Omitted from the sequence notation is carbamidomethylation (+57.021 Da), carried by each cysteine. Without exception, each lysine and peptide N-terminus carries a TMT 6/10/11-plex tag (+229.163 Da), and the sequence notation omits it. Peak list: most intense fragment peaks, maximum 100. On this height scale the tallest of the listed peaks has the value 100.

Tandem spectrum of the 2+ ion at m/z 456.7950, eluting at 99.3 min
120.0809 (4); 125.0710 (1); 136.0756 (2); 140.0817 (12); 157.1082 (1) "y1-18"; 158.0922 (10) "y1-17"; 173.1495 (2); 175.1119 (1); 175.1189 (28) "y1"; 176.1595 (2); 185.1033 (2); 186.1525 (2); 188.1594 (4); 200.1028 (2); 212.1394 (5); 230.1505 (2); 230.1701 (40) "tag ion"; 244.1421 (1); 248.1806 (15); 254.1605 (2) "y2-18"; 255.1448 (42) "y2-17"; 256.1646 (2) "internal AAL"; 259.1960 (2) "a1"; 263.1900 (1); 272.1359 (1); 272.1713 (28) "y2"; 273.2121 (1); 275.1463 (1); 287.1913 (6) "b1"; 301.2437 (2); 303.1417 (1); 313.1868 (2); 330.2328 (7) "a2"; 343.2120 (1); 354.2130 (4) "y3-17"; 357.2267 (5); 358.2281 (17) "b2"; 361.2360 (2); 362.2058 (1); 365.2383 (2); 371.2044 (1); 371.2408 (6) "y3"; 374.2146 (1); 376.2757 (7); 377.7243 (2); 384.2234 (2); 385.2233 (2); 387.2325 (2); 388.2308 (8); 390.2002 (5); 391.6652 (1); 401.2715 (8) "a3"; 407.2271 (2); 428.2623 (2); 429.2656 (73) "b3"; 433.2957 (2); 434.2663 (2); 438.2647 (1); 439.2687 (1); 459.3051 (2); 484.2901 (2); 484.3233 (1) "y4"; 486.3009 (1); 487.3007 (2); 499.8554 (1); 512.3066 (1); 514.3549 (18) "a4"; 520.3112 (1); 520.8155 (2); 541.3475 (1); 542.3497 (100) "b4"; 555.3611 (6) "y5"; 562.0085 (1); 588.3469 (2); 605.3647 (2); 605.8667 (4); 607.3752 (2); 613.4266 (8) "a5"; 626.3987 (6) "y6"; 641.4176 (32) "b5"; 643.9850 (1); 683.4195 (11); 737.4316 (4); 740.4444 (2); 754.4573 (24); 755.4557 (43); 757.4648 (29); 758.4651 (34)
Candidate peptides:
* GAALVPR [firm, 99%]
Chemical formula: C38[13C]4H74N11[15N]O10; Calculated monoisotopic mass: 911.5755 Da; Matched intensity: 61%; Cleavages seen: 6 of 6; Protein's organism: Homo sapiens; Observed mass: 911.575 Da; Residues the ladder does not order: none

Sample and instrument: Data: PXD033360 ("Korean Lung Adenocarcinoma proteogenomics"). Taxon: Homo sapiens. Recorded for this sample: material: lung tissue; clinical group: never-smoker lung adenocarcinoma without EGFR or ALK alteration; extract: tryptic peptides, high-pH reversed-phase fraction, global proteome; fraction: 1. Proteolytic enzyme: trypsin. For these measurements the instrument was Q Exactive and fragmentation was done by HCD.